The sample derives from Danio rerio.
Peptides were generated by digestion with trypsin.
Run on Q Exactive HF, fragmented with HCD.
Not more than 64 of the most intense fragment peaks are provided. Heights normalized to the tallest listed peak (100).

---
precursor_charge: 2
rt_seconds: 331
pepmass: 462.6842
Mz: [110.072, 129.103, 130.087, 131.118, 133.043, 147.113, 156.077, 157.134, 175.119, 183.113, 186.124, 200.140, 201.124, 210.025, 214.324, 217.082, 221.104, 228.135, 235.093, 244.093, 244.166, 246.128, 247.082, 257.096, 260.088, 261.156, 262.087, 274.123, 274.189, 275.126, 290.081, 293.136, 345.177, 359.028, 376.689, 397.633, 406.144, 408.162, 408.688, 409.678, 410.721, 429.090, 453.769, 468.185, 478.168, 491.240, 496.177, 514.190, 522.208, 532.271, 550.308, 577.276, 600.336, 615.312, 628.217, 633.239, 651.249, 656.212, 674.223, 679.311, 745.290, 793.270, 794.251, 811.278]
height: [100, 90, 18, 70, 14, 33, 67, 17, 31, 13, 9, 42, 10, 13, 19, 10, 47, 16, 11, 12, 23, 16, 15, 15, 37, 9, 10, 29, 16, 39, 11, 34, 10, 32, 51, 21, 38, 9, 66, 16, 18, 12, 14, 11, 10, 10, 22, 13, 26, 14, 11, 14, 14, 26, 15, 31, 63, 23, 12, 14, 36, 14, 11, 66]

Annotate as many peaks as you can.
110.072 [imm(H)], 156.077 [y1], 811.278 [y6], 651.249 [y5], 275.126 [y2-18], 406.144 [y6^2], 293.136 [y2], 633.239 [y5-18], 274.123 [b2], 522.208 [y4], 496.177 [ENDH internal], 397.633 [y6-17^2], 246.128 [a2], 133.043 [imm(C(cam))], 793.270 [y6-18], 794.251 [y6-17], 408.162 [y3]

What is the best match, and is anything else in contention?
LC[Carbamidomethyl]ENDHH (0.99)

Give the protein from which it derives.
Plexin-B2a isoform X1 (plxnb2a.1, A0AC58J7C8), residues 253 to 259; the same sequence is also encoded elsewhere (other genes: 1).